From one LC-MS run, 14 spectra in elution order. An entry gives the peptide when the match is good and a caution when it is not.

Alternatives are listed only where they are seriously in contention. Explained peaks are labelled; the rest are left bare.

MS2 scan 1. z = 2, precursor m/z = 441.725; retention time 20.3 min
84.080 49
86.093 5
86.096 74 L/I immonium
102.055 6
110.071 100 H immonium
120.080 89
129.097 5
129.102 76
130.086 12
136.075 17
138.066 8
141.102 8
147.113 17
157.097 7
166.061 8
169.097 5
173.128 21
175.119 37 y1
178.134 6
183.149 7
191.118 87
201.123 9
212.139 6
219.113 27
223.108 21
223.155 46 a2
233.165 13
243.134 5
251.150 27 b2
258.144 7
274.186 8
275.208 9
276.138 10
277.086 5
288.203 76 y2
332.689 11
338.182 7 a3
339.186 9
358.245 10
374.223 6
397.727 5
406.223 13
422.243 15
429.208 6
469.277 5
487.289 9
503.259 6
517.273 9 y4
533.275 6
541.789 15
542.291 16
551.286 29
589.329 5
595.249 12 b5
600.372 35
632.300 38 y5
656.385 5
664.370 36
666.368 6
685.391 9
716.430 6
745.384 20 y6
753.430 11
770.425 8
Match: HLDNDIR
Estimated confidence: firm, 99%
Also possible: none
Elemental formula: C36H59N13O13; Bonds covered: 5 of 6; Protein's organism: Prevotella intermedia; Precursor neutral mass: 881.435 Da; Order taken from the database: N4-D5

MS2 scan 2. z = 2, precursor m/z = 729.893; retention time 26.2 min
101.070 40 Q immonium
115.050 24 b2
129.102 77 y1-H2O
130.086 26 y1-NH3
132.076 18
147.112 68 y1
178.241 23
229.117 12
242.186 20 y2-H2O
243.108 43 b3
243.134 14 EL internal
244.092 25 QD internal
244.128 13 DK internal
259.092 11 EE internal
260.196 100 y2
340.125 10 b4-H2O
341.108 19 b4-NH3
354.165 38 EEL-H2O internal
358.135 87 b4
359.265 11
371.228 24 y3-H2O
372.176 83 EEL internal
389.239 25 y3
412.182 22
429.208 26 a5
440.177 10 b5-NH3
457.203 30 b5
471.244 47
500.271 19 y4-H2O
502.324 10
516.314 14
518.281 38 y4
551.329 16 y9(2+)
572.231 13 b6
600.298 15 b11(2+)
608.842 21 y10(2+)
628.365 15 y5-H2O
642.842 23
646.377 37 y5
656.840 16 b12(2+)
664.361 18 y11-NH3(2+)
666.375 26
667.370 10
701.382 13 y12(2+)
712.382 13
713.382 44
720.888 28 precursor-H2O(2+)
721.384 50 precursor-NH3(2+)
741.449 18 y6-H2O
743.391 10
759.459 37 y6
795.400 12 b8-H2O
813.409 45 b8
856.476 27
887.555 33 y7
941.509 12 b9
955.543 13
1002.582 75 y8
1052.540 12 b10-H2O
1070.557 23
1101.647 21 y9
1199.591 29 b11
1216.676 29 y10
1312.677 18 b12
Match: GGQDVDKLKEELK
Estimated confidence: firm, 99%
Also possible: none
Elemental formula: C62H107N17O23; Bonds covered: 12 of 12; Precursor neutral mass: 1457.771 Da; Order taken from the database: none

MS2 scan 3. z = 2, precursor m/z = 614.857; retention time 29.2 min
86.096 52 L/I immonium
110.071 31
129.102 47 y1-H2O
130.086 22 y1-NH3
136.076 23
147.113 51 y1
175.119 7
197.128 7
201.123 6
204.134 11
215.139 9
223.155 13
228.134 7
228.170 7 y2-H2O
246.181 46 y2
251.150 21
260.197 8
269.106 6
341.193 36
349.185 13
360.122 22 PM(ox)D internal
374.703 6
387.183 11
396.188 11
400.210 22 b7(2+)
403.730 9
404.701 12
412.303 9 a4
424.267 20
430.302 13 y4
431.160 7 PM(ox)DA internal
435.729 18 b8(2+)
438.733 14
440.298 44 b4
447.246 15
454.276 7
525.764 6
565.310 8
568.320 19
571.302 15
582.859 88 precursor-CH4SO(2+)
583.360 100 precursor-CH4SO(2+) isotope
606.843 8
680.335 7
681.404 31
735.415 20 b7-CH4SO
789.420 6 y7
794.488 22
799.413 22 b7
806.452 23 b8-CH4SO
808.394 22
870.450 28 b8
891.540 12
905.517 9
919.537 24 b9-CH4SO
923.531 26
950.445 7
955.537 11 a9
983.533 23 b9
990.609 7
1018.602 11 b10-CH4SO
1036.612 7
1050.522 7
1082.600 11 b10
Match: RVAIPM(ox)DAIVK
Estimated confidence: firm, 99%
Also possible: none
Elemental formula: C54H97N15O15S; Bonds covered: 5 of 10; Protein's organism: Prevotella intermedia; Precursor neutral mass: 1227.699 Da; Order taken from the database: R1-I4, P5-D7
Further peaks fit a co-eluting peptide: HLKADDQIEIINIHGK, charge 3, m/z 615.34; its peaks: y2 = 204.134, b2 = 251.150, y3 = 341.193, y4 = 454.276, b5 = 565.310, y5 = 568.320, b6 = 680.335, y6 = 681.404, y7 = 794.488, b7 = 808.394, y8 = 923.531, y9 = 1036.612, b9 = 1050.522

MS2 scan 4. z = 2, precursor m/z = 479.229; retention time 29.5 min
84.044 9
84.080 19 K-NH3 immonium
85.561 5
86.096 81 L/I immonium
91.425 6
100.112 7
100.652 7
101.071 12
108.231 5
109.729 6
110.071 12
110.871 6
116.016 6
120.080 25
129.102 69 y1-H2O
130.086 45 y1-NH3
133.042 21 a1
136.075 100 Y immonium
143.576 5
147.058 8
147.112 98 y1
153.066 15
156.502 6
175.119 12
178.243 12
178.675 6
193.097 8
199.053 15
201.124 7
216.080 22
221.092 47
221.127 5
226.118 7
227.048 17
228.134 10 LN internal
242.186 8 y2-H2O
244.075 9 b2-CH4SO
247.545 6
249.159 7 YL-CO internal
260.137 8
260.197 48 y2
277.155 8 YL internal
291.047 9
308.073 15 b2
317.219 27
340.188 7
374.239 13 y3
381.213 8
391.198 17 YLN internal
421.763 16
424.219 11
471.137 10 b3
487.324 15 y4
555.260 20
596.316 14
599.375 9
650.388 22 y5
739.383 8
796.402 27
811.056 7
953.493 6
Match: C(cam)M(ox)YLNLK
Estimated confidence: firm, 99%
Also possible: none
Elemental formula: C41H68N10O12S2; Bonds covered: 5 of 6; Precursor neutral mass: 956.443 Da; Order taken from the database: C1-M2

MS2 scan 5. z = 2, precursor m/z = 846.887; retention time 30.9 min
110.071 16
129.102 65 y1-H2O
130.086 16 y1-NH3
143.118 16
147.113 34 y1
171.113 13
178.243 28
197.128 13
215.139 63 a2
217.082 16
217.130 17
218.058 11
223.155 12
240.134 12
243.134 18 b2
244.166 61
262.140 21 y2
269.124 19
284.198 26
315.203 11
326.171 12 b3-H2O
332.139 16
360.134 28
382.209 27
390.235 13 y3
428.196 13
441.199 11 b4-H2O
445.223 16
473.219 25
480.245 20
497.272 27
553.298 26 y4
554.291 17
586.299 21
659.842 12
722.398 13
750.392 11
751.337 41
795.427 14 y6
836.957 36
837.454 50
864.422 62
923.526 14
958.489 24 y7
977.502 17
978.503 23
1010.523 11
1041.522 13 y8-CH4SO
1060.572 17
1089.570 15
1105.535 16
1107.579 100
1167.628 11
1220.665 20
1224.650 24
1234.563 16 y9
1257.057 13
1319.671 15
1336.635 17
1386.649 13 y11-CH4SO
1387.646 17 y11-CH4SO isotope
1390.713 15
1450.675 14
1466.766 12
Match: EITDEM(ox)YELYKDK
Estimated confidence: firm, 99%
Also possible: none
Elemental formula: C74H113N15O28S; Bonds covered: 8 of 12; Protein's organism: Prevotella intermedia; Precursor neutral mass: 1691.759 Da; Order taken from the database: E1-I2, T3-D4, E5-M6, E8-L9
Further peaks fit a co-eluting peptide: AAGC(cam)ILPVSHSQDIPK, charge 2, m/z 846.94; its peaks: y2 = 244.166, b4 = 360.134, b5 = 473.219, b6 = 586.299, y9 = 1010.523, y10 = 1107.579, y11 = 1220.665, b13 = 1336.635

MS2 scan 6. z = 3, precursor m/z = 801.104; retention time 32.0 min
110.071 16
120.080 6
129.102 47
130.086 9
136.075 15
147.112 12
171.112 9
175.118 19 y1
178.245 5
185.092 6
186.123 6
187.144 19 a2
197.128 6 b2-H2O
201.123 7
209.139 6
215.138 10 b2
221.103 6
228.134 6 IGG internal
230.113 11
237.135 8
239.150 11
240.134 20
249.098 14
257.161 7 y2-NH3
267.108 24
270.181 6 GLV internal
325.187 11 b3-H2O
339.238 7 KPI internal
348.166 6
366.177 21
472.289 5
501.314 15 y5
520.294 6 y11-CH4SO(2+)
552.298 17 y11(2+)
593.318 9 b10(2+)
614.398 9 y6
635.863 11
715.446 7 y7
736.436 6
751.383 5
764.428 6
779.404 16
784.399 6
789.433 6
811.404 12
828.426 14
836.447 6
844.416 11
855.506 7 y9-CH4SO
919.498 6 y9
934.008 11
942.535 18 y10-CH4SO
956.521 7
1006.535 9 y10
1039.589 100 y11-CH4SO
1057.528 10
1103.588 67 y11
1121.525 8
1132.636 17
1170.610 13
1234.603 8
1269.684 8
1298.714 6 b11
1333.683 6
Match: ITQKPIKDM(ox)NLPSGM(ox)TIGGLVR
Estimated confidence: good, 90%
Also possible: none
Elemental formula: C103H181N29O32S2; Bonds covered: 9 of 21; Precursor neutral mass: 2400.290 Da; Order taken from the database: I1-T2, Q3-N10, G14-M15, G18-V21

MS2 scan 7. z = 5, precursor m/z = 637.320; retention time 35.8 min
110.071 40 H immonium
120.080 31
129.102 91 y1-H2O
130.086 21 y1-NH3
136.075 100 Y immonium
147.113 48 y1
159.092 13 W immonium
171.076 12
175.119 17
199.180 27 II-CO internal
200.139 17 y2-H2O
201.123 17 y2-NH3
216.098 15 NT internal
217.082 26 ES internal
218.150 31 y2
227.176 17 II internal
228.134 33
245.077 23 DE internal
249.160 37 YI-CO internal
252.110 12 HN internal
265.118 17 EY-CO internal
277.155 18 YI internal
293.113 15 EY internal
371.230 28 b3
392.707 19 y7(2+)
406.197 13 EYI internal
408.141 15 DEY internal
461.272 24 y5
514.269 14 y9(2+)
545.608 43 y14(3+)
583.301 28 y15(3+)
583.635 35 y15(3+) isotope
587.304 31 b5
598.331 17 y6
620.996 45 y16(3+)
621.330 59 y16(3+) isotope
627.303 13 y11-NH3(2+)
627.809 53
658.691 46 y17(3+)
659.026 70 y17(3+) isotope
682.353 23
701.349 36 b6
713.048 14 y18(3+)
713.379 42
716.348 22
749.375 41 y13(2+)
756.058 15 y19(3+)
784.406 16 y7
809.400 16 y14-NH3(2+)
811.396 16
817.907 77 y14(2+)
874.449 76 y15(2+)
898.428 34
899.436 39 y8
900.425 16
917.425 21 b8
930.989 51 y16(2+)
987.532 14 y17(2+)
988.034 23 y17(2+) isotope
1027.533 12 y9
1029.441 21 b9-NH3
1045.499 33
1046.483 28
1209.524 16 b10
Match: KIESENTDEYIILHNIQDKDWHSGVAK
Estimated confidence: firm, 99%
Also possible: none
Elemental formula: C140H216N38O47; Bonds covered: 17 of 26; Protein's organism: Prevotella intermedia; Precursor neutral mass: 3181.564 Da; Order taken from the database: K1-E3, S4-E5, T7-D8, N15-D18, S23-V25
Further peaks fit a co-eluting peptide: LNFSETSTFAR, charge 2, m/z 636.81; its peaks: y1 = 175.119, b2 = 228.134, y6 = 682.353, y7 = 811.396, y8 = 898.428, y9 = 1045.499

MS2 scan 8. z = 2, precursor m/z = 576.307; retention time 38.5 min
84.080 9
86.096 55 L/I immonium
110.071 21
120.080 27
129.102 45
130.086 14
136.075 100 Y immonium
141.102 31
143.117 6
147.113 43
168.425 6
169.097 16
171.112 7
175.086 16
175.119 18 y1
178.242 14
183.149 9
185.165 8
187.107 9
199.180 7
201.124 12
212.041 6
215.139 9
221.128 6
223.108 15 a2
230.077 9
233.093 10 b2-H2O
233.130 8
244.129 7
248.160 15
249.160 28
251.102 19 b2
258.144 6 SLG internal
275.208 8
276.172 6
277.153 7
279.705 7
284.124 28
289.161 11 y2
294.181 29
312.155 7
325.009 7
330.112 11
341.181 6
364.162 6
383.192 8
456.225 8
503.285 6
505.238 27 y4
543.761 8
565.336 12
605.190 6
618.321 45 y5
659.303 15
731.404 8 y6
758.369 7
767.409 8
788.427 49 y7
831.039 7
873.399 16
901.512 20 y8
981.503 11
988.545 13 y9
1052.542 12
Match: YSLGILSENR
Estimated confidence: firm, 99%
Also possible: none
Elemental formula: C50H82N14O17; Bonds covered: 8 of 9; Precursor neutral mass: 1150.599 Da; Order taken from the database: S7-E8

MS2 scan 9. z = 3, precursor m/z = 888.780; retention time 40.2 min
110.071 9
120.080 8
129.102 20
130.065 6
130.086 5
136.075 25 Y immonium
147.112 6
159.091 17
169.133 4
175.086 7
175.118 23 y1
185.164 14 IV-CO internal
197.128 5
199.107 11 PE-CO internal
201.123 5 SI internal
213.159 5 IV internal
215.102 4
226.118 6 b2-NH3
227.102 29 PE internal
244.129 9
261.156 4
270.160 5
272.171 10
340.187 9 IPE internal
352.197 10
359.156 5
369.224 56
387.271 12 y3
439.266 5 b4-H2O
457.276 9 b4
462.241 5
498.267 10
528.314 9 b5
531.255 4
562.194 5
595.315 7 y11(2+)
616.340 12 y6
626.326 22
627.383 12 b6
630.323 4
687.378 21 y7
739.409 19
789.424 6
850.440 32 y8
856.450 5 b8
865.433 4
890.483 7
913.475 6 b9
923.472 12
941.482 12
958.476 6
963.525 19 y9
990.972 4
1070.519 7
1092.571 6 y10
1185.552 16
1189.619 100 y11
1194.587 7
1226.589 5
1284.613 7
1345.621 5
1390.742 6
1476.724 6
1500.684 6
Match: KNTIAVNDGM(ox)QSSIPEIYAGGDIVR
Estimated confidence: firm, 99%
Also possible: none
Elemental formula: C113H186N32O40S; Bonds covered: 13 of 24; Precursor neutral mass: 2663.318 Da; Order taken from the database: K1-I4, N7-D8, M10-I14, G20-D22, I23-V24

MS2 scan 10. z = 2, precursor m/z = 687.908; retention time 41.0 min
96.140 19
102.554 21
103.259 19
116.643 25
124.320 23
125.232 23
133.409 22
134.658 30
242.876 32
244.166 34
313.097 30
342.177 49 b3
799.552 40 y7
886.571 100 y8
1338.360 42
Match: LNNFSIANLLKK
Estimated confidence: good, 90%
Also possible: none
Elemental formula: C63H107N17O17; Bonds covered: 3 of 11; Precursor neutral mass: 1373.801 Da; Order taken from the database: L1-N3, I6-K12

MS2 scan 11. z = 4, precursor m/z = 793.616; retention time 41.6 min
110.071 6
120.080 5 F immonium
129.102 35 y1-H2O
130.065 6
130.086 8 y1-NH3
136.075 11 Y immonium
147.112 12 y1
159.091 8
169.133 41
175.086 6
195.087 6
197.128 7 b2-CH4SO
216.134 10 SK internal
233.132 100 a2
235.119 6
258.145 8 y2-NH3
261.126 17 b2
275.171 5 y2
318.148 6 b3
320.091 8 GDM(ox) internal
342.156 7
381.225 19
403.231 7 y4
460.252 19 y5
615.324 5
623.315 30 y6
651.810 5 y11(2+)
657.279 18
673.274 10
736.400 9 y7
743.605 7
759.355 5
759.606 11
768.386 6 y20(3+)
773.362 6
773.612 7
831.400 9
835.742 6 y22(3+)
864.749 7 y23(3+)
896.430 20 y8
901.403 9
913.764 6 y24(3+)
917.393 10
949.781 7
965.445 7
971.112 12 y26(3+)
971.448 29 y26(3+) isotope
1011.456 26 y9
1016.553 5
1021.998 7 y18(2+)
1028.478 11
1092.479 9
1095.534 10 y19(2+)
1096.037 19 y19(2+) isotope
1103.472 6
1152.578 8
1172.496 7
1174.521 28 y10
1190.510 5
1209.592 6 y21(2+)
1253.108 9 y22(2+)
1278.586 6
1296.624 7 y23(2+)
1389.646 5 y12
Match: M(ox)IGDM(ox)SSDIFSRPVDVSKYDC(cam)IYGGAQK
Estimated confidence: firm, 99%
Also possible: none
Elemental formula: C135H211N35O47S3; Bonds covered: 20 of 27; Protein's organism: Prevotella intermedia; Precursor neutral mass: 3170.435 Da; Order taken from the database: M1-I2, S11-V16, G25-A26

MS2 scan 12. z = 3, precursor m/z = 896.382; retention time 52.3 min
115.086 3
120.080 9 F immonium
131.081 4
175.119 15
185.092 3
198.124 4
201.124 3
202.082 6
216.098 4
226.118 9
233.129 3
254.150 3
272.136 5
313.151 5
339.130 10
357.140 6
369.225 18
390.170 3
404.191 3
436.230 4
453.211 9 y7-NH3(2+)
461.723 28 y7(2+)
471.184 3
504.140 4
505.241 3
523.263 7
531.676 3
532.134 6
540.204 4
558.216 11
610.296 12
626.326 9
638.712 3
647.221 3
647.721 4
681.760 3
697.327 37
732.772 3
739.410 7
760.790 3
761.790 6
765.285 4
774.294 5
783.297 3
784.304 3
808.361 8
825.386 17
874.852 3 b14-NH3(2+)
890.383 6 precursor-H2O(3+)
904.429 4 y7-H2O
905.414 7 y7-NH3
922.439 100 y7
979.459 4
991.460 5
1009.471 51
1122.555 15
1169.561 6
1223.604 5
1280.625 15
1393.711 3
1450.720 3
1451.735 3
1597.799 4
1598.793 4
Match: C(cam)FSAKELFDMDC(cam)NFDQC(cam)KFPK
Estimated confidence: tentative, 60%
Also possible: none
Precursor neutral mass: 2686.124 Da

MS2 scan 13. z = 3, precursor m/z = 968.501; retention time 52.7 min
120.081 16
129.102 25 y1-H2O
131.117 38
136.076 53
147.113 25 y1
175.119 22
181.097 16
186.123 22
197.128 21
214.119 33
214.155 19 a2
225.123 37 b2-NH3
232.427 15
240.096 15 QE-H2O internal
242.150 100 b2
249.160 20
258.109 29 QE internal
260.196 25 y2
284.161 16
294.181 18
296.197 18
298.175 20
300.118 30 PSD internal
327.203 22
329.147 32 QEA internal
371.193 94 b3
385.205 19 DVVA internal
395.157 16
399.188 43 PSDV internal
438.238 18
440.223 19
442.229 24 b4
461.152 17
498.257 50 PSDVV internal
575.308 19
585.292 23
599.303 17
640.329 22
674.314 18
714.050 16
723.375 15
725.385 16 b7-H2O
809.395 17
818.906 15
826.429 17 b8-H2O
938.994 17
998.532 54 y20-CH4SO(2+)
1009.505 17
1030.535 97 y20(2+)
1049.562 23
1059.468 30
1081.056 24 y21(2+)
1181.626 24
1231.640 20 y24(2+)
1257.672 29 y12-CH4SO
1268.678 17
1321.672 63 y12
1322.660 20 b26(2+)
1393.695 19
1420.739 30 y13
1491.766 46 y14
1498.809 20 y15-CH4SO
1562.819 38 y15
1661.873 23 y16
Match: IQEATSLTPSDVVAAVSALKDEM(ox)AAELK
Estimated confidence: good, 90%
Also possible: none
Elemental formula: C124H211N31O46S; Bonds covered: 12 of 27; Precursor neutral mass: 2902.481 Da; Order taken from the database: I1-Q2, T5-L7, P9-V12, S17-E26

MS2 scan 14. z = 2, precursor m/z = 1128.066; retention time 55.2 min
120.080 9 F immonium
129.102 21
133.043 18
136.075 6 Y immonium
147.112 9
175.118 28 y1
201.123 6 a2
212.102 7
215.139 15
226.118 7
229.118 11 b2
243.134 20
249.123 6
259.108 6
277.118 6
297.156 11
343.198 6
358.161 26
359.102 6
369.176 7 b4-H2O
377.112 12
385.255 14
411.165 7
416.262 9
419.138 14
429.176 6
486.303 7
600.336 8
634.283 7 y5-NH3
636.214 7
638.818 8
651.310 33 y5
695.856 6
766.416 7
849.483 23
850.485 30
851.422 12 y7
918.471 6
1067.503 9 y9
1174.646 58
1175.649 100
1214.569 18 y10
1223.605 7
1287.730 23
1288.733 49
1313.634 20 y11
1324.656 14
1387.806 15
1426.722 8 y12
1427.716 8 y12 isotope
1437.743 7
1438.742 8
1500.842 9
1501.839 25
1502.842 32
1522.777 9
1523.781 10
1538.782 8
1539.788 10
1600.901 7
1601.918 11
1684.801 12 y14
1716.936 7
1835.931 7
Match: VEASAIEEIVFTDSIPYTDR
Estimated confidence: good, 90%
Also possible: none
Elemental formula: C100H155N23O36; Bonds covered: 9 of 19; Precursor neutral mass: 2254.117 Da; Order taken from the database: V1-E2, A3-I6, T12-D13, S14-I15, P16-D19
Further peaks fit a co-eluting peptide: EFC(cam)TDVNVLPIDSIYTPIR, charge 2, m/z 1126.56; its peaks: b2 = 277.118, y3 = 385.255, y4 = 486.303, y7 = 849.483, y10 = 1174.646, y11 = 1287.730, y13 = 1500.842

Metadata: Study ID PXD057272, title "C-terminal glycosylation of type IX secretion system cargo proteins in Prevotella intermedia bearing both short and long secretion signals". Organism: Prevotella intermedia ATCC 25611 = DSM 20706. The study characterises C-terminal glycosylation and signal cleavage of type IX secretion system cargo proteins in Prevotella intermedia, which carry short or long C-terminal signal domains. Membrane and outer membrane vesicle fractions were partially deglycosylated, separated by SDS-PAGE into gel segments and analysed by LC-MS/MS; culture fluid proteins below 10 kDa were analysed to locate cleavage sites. The sample: strain: ATCC 25611; medium: brain-heart infusion and tryptic soy broth with hemin, vitamin K and cysteine; time: 24 h growth. Protease used: trypsin. Acquired on Orbitrap Fusion Lumos.